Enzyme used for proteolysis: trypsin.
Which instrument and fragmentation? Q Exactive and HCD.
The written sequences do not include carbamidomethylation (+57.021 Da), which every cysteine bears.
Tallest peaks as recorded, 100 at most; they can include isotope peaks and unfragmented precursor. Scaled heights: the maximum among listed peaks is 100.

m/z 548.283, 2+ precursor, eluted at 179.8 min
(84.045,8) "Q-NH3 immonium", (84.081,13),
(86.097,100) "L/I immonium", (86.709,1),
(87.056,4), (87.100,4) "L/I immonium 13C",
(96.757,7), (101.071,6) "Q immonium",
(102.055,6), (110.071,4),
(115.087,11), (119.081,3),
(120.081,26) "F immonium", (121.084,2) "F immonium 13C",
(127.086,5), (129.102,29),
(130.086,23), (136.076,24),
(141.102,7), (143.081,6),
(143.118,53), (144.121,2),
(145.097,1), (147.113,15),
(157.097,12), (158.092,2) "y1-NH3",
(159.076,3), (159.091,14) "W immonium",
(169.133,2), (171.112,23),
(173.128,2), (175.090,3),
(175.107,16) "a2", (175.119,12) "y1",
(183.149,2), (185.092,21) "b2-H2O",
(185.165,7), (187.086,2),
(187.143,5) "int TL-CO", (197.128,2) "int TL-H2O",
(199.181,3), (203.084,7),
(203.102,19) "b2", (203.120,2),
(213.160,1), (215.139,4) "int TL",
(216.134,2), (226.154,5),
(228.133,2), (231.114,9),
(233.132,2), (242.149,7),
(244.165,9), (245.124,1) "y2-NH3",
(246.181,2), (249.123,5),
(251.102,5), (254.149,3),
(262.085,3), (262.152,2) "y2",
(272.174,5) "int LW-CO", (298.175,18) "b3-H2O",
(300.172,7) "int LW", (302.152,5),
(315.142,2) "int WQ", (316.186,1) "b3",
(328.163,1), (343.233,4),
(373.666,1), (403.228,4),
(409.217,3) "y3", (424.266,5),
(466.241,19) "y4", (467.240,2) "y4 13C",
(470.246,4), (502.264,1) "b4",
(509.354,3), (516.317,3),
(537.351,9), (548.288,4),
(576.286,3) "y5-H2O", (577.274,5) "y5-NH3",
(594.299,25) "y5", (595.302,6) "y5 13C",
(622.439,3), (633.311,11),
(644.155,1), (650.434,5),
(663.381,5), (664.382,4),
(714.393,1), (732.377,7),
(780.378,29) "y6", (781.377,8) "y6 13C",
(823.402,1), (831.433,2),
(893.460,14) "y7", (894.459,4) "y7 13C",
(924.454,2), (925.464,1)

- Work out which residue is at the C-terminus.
  R, arginine.

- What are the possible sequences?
  #1 TTLWQGFSR [99%]

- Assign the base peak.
  At m/z 86.097: L/I immonium, corresponding to the immonium ion of leucine or isoleucine.

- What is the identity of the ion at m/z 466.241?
  m/z 466.241 represents y4, namely the last 4 residues (GFSR), charge 1+.